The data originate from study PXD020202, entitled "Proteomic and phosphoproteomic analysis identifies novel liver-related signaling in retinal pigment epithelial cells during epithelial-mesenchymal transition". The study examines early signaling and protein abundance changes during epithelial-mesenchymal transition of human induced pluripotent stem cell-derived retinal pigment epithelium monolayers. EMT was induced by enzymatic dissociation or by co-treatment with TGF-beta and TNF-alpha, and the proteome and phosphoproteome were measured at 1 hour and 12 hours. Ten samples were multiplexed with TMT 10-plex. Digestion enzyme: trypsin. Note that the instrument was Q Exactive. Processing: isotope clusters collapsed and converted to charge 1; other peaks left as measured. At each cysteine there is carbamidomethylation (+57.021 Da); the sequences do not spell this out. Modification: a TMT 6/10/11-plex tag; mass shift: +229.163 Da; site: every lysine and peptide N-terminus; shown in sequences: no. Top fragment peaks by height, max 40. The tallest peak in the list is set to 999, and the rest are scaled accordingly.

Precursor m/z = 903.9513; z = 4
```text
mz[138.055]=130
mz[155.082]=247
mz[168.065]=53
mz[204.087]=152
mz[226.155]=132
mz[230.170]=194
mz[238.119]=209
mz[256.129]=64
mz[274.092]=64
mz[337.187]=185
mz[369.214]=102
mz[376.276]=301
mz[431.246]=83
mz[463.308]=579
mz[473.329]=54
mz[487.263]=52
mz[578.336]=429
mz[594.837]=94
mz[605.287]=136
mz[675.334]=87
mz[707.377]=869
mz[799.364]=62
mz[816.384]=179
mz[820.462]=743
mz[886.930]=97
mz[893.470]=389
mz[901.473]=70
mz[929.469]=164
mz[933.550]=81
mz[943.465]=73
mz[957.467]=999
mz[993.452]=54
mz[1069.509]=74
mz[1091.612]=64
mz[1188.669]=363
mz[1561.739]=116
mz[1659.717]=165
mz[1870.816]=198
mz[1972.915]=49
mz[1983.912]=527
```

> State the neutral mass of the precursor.
Neutral mass = 4 × (m/z − 1.00728) = 3611.776 Da.

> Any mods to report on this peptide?
Yes. Reportable: oxidation on M4 and phosphorylation on T7.

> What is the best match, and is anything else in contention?
NSPM[Oxidation]AQT[Phospho]PPCHLPNIPGVTSPGTLIEDSK [high]

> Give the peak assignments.
  155.082 int(PG)
  230.170 tag ion
  238.119 int(PGT-H2O)
  256.129 int(PGT)
  369.214 int(PGTL)
  376.276 y1
  431.246 b2
  463.308 y2
  578.336 y3
  594.837 y9++
  605.287 int(PPCHL)
  675.334 b4
  707.377 y4
  820.462 y5
  886.930 b14-H3PO4++
  933.550 y6
  943.465 b15-H3PO4++
  957.467 b7-H3PO4
  1091.612 y8
  1188.669 y9
  1561.739 b12-H3PO4
  1659.717 b12
  1870.816 b14
  1983.912 b15

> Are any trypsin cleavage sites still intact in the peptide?
There are none.

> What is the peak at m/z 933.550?
That peak, m/z 933.550, is y6: the last 6 residues (LIEDSK), charge 1+.

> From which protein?
Eukaryotic translation initiation factor 4E-binding protein 2 (EIF4EBP2, Q13542), residues 64 to 92.